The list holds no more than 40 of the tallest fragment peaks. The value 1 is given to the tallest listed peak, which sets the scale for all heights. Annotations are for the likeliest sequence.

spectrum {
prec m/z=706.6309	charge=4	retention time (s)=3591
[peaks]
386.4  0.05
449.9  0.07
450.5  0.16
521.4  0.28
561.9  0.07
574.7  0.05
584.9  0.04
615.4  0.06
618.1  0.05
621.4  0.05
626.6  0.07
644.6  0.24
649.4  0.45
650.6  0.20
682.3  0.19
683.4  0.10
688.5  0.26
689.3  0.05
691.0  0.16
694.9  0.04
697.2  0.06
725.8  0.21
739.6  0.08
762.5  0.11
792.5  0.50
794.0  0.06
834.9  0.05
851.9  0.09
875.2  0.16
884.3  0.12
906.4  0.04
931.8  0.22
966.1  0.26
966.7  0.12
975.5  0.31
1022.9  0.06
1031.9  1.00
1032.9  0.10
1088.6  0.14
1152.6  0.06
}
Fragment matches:
450.5 y3 +QM(ox)R
521.4 y4 +A
649.4 y5 +Q
762.5 y6 +L
851.9 y14(2+)
561.9 b10(2+)
626.6 b11(2+) +E
739.6 b13(2+) +IL
875.2 b15(2+) +RD
931.8 b16(2+) +L
975.5 b17(2+) +S
1031.9 b18(2+) +L
688.5 b18(3+)
725.8 b19(3+) +L
792.5 b21(3+) +QA
966.1 b17-H2O(2+)
682.3 y17(3+) or b18-H2O(3+)
650.6 y5 iso1
Candidate sequences:
* NALRIDPDNLEILRDLSLLQAQM(ox)R	99%
Modifications: oxidation on M23 | Precursor mass error: -4.5 ppm | Intensity explained: 72% | Backbone bonds with an ion: 10 of 23 | Order not shown by the fragments: N1-L10, R14-D15, Q22-R24

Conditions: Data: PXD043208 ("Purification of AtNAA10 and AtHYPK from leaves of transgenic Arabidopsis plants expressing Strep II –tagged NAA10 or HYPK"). Organism: Arabidopsis thaliana. Leaf proteins extracted in Tris buffer, Strep-Tactin XT affinity purification, biotin elution, SDS-PAGE whole-lane in-gel trypsin digestion; nanoLC C18 60 min gradient, Q Exactive HF data-dependent MS/MS, Proteome Discoverer Sequest HT. Experimental condition: material: leaf; time: 6 weeks after germination; medium: soil, short-day; extract: Strep-Tactin XT affinity pull-down eluate. enzyme=trypsin. For these measurements the instrument was Q Exactive HF and fragmentation was done by CID. Expect fragment mass errors of up to 0.5 m/z.